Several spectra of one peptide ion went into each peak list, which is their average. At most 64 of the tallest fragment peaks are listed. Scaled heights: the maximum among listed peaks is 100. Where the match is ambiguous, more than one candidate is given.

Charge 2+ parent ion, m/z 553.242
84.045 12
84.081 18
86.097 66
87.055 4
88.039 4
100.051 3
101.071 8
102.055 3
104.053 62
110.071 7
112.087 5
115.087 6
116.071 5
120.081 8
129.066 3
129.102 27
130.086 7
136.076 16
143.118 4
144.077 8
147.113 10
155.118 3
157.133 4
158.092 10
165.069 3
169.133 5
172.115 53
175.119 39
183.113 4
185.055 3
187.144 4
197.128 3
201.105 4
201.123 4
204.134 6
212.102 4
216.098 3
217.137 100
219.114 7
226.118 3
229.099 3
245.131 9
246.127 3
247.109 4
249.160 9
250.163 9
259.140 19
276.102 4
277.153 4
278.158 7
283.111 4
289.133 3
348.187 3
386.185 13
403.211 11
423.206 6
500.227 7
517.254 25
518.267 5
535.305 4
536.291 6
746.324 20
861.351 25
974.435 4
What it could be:
- MLDGGDNPMR [0.99]
Modifications: none; Calculated mass: 1104.4692 Da; Explained intensity: 55%
Assigned peaks:
L/I immonium	86.10
N immonium	87.06
D immonium	88.04
M immonium	104.05
R-17 immonium	112.09
y1-17	158.09
y1	175.12
internal PM-28	201.11
internal NP	212.10
a2	217.14
internal PM	229.10
b2	245.13
y2-17	289.13
y3-17	386.19
y3	403.21
y4-17	500.23
y4	517.25
y7	746.32
y8	861.35
y9	974.44

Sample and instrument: The specimen is from Escherichia coli. These are HCD spectra.